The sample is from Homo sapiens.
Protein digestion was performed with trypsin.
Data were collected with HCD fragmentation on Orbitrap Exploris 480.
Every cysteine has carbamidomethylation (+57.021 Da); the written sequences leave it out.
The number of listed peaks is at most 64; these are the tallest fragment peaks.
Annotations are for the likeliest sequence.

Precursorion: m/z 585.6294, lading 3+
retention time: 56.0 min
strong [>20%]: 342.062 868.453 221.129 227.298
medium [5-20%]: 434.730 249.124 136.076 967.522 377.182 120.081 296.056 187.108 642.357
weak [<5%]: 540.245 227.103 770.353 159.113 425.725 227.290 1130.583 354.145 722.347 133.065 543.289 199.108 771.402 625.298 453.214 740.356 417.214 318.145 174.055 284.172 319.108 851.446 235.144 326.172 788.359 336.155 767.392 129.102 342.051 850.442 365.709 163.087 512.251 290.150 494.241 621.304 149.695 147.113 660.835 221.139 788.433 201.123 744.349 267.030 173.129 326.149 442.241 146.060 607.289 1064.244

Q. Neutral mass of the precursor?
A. 1753.866 Da, which is the difference m/z − 1.00728 multiplied by 3.

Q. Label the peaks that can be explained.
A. {"y1+": 147.113, "y2+": 284.172, "y4+": 442.241, "y5+": 543.289, "y6+": 642.357, "y7+": 771.402, "y8+": 868.453, "y8++": 434.730, "y9+": 967.522, "y10+": 1130.583, "y11++": 660.835, "b2+": 249.124, "b3+": 336.155, "b5+": 625.298, "b6+": 788.359, "y1-H2O+": 129.102, "y8-H2O+": 850.442, "y8-H2O++": 425.725, "b3-H2O+": 318.145, "b4-H2O+": 417.214, "b5-H2O+": 607.289, "b6-H2O+": 770.353, "a2+": 221.129, "int SV-CO": 159.113, "int VT-CO": 173.129, "int SV": 187.108, "int PE-CO": 199.108, "int VT": 201.123, "int PE": 227.103, "int VW(+3.99)": 290.150, "int W(+3.99)Y-CO": 326.149, "int VPE": 326.172, "int W(+3.99)Y": 354.145, "int SVW(+3.99)": 377.182, "int VW(+3.99)Y": 453.214, "int SVW(+3.99)Y": 540.245, "imm(F)": 120.081, "imm(Y)": 136.076}

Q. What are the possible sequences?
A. TFSVW(+3.99)YVPEVTGTHK (prob. 0.90)

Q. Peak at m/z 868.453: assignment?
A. What appears at m/z 868.453 is y8+, namely the last 8 residues (PEVTGTHK), charge 1+.

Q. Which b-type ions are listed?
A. b2, b3, b5 and b6.

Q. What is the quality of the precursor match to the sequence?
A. The calculated m/z equals 585.6298; accordingly, the error equals -0.7 ppm.